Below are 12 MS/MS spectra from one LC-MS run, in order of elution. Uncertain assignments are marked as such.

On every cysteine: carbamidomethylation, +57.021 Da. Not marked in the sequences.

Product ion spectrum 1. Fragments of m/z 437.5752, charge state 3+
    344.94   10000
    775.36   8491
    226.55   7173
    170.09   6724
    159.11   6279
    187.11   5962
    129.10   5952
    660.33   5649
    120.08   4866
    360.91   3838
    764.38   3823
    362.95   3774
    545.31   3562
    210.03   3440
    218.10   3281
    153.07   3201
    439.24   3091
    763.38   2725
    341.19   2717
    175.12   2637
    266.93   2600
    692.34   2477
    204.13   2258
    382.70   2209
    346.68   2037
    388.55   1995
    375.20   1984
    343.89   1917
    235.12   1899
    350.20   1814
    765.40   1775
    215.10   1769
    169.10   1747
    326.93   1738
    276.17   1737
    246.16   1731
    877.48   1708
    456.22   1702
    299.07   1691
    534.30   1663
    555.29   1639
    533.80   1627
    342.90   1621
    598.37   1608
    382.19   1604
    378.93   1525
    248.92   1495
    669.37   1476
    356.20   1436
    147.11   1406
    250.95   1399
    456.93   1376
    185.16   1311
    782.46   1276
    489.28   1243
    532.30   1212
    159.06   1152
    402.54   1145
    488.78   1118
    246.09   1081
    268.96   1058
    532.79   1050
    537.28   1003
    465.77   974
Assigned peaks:
175.12 y1 +R
669.37 y5
782.46 y6 +I
533.80 y8 2+ +HF
356.20 y8 3+
388.55 y9 3+ +P
120.08 imm F
534.30 y8 2+ isotope
Best match: FPHFIHTQKR (0.90)
Mods: none
Precursor error: -0.5 ppm
Precursor neutral mass: 1309.704 Da
Residues whose order the peaks leave open: H3-F4, H6-K9
Further peaks fit a co-eluting peptide: VDDGLEAR, 2+, precursor 437.72. Ions: b2 215.10, y2 246.16, y3 375.20, y5 545.31, y6 660.33, y7 775.36

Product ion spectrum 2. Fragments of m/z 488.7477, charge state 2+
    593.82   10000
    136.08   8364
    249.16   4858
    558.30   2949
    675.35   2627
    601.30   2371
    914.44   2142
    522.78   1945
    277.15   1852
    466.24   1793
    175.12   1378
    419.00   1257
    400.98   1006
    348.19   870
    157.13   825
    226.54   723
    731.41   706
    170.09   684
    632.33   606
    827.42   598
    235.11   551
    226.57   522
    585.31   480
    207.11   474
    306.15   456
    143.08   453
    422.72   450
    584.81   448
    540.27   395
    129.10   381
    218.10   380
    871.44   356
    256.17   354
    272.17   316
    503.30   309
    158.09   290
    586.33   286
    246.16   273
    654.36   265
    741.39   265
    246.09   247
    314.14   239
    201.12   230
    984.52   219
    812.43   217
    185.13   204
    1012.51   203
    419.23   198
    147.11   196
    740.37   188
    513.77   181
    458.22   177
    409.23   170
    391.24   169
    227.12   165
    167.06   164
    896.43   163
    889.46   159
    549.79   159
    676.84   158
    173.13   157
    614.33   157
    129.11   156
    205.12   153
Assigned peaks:
175.12 y1 +R
503.30 y5
632.33 y6 +E
731.41 y7 +V
246.09 b2 +NM
158.09 y1-NH3
614.33 y6-H2O
422.72 y8-H2O 2+
218.10 a2
129.11 imm R
Best match: NMVESAAVR (0.90)
Mods: none
Precursor error: +0.1 ppm
Precursor neutral mass: 975.481 Da
Residues whose order the peaks leave open: N1-M2, S5-V8

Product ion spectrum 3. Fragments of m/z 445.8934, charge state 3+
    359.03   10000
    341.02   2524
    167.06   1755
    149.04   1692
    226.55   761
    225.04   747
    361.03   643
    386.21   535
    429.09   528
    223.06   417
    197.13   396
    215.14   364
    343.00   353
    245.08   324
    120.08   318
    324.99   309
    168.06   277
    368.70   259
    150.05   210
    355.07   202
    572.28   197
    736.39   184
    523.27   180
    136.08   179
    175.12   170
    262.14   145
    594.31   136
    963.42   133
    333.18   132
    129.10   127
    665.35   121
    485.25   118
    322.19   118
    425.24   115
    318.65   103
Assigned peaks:
175.12 y1 +R
386.21 y3 +PN
523.27 y4 +H
262.14 y4 2+
594.31 y5 +A
665.35 y6 +A
333.18 y6 2+
736.39 y7 +A
368.70 y7 2+
425.24 y8 2+ +L
572.28 b11-H2O 2+
215.14 a2
Best match: ELDELAAAHPNR (0.90)
Mods: none
Precursor error: +0.4 ppm
Precursor neutral mass: 1334.658 Da
Residues whose order the peaks leave open: E1-E4, P10-N11

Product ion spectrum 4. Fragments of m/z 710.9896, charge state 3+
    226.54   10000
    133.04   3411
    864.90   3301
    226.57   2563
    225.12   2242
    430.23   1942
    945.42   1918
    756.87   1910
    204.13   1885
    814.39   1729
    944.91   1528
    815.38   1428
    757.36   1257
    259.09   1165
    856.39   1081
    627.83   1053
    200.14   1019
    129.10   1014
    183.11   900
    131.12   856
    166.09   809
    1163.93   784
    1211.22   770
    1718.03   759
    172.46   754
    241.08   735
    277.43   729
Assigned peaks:
204.13 y2 +GK
430.23 y4 +PE
756.87 y14 2+
814.39 y15 2+ +D
864.90 y16 2+ +T
944.91 y17 2+ +C
129.10 y1-H2O
856.39 y16-NH3 2+
225.12 b2-H2O
133.04 imm C(cam)
Best match: (ac)-SLCTDCVSGVRHEGTPEGK (0.90)
Mods: acetylation on the N-terminus
Precursor error: -0.0 ppm
Precursor neutral mass: 2129.947 Da
Residues whose order the peaks leave open: S1-L2, C6-T15, P16-E17, G18-K19

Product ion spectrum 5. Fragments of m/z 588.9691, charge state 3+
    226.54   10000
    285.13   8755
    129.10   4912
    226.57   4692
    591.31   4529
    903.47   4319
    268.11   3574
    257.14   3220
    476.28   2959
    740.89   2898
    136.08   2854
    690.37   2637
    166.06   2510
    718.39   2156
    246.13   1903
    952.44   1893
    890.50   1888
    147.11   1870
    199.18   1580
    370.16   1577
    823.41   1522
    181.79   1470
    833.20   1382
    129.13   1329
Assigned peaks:
476.28 y4
591.31 y5 +D
690.37 y6 +V
890.50 y8 +SL
740.89 y13 2+
285.13 b2 +FH
257.14 a2
136.08 imm Y
Best match: FHPSKDYSLVDTSLR (0.90)
Mods: none
Precursor error: +0.7 ppm
Precursor neutral mass: 1763.885 Da
Residues whose order the peaks leave open: F1-H2, P3-Y7, S8-L9, T12-R15

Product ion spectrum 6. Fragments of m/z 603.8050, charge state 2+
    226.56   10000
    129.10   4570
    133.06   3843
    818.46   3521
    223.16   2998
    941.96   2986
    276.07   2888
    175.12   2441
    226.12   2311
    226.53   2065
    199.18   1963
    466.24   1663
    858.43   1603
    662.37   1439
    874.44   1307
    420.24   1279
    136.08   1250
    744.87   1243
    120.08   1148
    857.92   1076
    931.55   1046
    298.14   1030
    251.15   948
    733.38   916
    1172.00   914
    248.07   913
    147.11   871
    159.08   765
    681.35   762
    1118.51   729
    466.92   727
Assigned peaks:
147.11 y1 +K
420.24 y4 +TTA
662.37 y6 +EI
818.46 y8 +GV
931.55 y9 +L
276.07 b2 +DC
129.10 y1-H2O
248.07 a2
Best match: DCLGVEITTAK (0.99)
Mods: only the fixed ones
Precursor error: -0.6 ppm
Precursor neutral mass: 1205.595 Da
Residues whose order the peaks leave open: D1-C2, G4-V5, E6-I7, T8-A10

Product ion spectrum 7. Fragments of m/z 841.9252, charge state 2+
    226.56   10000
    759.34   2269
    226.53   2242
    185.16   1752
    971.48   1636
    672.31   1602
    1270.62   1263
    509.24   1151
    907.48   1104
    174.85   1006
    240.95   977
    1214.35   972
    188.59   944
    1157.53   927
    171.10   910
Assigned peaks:
509.24 y5
672.31 y6 +Y
759.34 y7 +S
971.48 y9 +LV
907.48 b9-NH3
185.16 a2
Best match: VLGQDAQLVSYGAM(ox)SK (0.90)
Mods: oxidation on M14
Precursor error: +0.8 ppm
Precursor neutral mass: 1681.836 Da
Residues whose order the peaks leave open: V1-Q7, L8-V9, G12-K16

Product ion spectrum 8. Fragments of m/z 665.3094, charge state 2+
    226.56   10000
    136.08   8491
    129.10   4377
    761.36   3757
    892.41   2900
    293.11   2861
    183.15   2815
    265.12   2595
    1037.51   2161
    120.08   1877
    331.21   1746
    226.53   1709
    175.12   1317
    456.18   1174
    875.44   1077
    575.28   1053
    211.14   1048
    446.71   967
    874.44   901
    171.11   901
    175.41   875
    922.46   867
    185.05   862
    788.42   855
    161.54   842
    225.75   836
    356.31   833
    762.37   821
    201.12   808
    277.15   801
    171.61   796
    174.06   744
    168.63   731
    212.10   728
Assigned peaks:
175.12 y1 +R
331.21 y3 +GV
575.28 y5 +ED
761.36 y6 +W
874.44 y7 +L
1037.51 y8 +Y
293.11 b2 +YE
456.18 b3 +Y
265.12 a2
136.08 imm Y
Best match: YEYLWEDGVR (0.99)
Mods: none
Precursor error: +0.4 ppm
Precursor neutral mass: 1328.604 Da
Residues whose order the peaks leave open: Y1-E2, E6-D7, G8-V9

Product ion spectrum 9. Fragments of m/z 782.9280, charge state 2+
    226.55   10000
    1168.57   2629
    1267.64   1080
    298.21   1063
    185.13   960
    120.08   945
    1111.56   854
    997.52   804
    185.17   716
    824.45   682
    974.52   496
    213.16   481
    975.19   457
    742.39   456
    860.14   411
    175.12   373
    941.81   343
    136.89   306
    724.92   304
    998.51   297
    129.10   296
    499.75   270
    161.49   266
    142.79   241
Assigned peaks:
175.12 y1 +R
742.39 y6
997.52 y9 +PSA
1111.56 y11 +GG
1168.57 y12 +G
1267.64 y13 +V
185.13 b2 +LA
298.21 b3 +I
120.08 imm F
Best match: LAIVGGGPSAFYVASR (0.90)
Mods: none
Precursor error: +0.3 ppm
Precursor neutral mass: 1563.841 Da
Residues whose order the peaks leave open: L1-A2, P8-A10, F11-S15

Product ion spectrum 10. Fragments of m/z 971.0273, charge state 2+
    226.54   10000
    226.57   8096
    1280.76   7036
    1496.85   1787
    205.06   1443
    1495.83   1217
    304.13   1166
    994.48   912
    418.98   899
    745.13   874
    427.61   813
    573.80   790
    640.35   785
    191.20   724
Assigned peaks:
1280.76 y12
1495.83 y14 +SQ
205.06 b2 +GM(ox)
304.13 b3 +V
Best match: GM(ox)VAASQPLAVEAGLEILR (0.60); or something unlisted (0.40)
Precursor neutral mass: 1940.040 Da

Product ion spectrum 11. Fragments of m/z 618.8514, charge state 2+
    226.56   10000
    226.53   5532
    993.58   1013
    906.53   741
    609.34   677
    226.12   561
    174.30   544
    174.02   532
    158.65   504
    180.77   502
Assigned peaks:
609.34 y5
906.53 y8 +ALL
993.58 y9 +S
226.12 b3-H2O
Best match: GSVSALLSSIFR (0.90)
Mods: none
Precursor error: +0.7 ppm
Precursor neutral mass: 1235.688 Da
Residues whose order the peaks leave open: G1-V3, A5-L7, S8-R12

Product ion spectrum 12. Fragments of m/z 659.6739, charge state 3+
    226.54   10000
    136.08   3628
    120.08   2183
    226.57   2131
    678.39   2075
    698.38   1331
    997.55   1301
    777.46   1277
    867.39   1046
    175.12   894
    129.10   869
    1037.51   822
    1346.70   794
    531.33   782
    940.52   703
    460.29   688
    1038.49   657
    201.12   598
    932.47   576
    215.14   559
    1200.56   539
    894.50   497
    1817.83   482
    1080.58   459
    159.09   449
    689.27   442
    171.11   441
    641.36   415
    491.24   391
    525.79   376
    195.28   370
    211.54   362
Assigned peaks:
175.12 y1 +R
460.29 y4 +AIT
531.33 y5 +A
678.39 y6 +F
777.46 y7 +V
940.52 y8 +Y
997.55 y9 +G
867.39 b8
1037.51 b10 +LG
1200.56 b11 +Y
171.11 internal LG
215.14 internal IT
120.08 imm F
136.08 imm Y
Best match: THVDVDAELGYVFAAITR (0.90)
Mods: none
Precursor error: -0.2 ppm
Precursor neutral mass: 1976.000 Da
Residues whose order the peaks leave open: T1-E8, A15-T17

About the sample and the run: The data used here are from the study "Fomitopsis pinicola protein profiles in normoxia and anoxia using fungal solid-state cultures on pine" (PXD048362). Origin (species): Fomitopsis pinicola. Enzyme used for proteolysis: trypsin. The instrument used was Orbitrap Exploris 480.